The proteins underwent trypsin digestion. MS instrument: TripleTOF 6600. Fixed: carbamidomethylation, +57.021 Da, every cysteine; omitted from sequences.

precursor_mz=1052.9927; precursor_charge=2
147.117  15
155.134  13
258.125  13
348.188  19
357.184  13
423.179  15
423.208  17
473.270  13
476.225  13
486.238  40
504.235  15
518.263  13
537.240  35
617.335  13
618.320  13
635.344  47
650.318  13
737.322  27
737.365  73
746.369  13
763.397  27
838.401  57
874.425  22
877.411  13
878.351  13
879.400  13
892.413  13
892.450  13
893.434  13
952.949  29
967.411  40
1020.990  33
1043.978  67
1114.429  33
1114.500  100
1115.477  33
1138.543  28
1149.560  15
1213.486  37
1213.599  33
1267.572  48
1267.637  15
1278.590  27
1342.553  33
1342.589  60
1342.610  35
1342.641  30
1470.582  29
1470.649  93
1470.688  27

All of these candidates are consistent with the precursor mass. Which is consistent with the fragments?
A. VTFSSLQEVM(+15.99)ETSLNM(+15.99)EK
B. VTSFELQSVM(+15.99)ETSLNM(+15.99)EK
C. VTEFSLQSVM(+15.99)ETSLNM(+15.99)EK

VTFSSLQEVM(+15.99)ETSLNM(+15.99)EK, option A.

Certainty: high, 99%
Identified fragments: 147.117 (y1+), 423.179 (y3+), 537.240 (y4+), 650.318 (y5+), 737.365 (y6+), 838.401 (y7+), 967.411 (y8+), 1114.500 (y9+), 1342.589 (y11+), 1470.649 (y12+), 879.400 (y15++), 952.949 (y16++), 348.188 (b3+), 635.344 (b6+), 763.397 (b7+), 892.450 (b8+), 1138.543 (b10+), 1267.572 (b11+), 1149.560 (y10-CH4SO+), 1278.590 (y11-CH4SO+), 504.235 (b5-H2O+), 617.335 (b6-H2O+), 746.369 (b7-NH3+), 874.425 (b8-H2O+), 1020.990 (prec-CH4SO++), 1043.978 (prec-H2O++), 357.184 (internal QEV)